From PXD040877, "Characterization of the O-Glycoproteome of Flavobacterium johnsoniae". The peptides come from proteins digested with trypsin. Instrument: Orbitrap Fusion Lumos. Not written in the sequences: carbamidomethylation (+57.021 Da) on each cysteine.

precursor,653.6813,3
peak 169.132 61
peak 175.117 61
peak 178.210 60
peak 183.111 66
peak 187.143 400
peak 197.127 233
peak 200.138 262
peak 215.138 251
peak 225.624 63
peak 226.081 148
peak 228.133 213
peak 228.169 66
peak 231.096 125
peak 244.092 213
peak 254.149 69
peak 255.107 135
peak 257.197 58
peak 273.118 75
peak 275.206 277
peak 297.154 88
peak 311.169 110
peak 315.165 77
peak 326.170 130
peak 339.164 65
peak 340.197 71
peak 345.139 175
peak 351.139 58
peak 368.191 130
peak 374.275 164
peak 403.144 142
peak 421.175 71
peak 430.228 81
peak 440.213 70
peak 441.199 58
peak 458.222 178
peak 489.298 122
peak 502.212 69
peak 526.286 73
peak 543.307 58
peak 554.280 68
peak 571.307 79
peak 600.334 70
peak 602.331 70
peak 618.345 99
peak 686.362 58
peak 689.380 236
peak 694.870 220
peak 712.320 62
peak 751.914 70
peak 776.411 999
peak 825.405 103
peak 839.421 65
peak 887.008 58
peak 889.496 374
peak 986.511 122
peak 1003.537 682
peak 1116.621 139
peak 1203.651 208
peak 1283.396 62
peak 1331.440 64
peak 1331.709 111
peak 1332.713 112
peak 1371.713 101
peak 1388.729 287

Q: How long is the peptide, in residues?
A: 19 amino acid residues.

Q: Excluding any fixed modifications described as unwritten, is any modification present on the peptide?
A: No reportable modification.

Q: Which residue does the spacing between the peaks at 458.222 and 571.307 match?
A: The gap amounts to 113.085; the matching residue is leucine or isoleucine (L/I) at residue mass 113.084.

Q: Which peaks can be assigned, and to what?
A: 275.206 = y2; 374.275 = y3; 489.298 = y4; 618.345 = y5; 689.380 = y6; 776.411 = y7; 889.496 = y8; 1003.537 = y9; 1116.621 = y10; 1203.651 = y11; 602.331 = y11++; 1331.709 = y13; 1388.729 = y14; 694.870 = y14++; 215.138 = b2; 458.222 = b4; 571.307 = b5; 257.197 = y2-H2O; 600.334 = y5-H2O; 986.511 = y9-NH3; 1371.713 = y14-NH3; 686.362 = y14-NH3++; 197.127 = b2-H2O; 326.170 = b3-H2O; 440.213 = b4-H2O; 441.199 = b4-NH3; 554.280 = b5-NH3; 825.405 = b9-H2O; 187.143 = a2; 430.228 = a4; 543.307 = a5; 200.138 = internal-NI-CO; 226.081 = internal-EN-H2O; 228.133 = internal-NI; 228.169 = internal-VK; 231.096 = internal-TE; 244.092 = internal-EN; 273.118 = internal-GGAS; 297.154 = internal-SIN-H2O; 315.165 = internal-SIN; 345.139 = internal-TEN; 403.144 = internal-SAED; 1332.713 = y13 13C

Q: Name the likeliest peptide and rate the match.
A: LTENIGGASINLSAEDVKK
Match probability: 0.99
Other contenders: none

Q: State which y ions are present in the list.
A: y2, y3, y4, y5, y6, y7, y8, y9, y10, y11, y13 and y14.

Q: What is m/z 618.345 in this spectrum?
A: The peak at m/z 618.345 comes from y5, that is, the last 5 residues (EDVKK), charge 1+.

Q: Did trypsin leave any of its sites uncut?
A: 1; cleavage was missed after K18.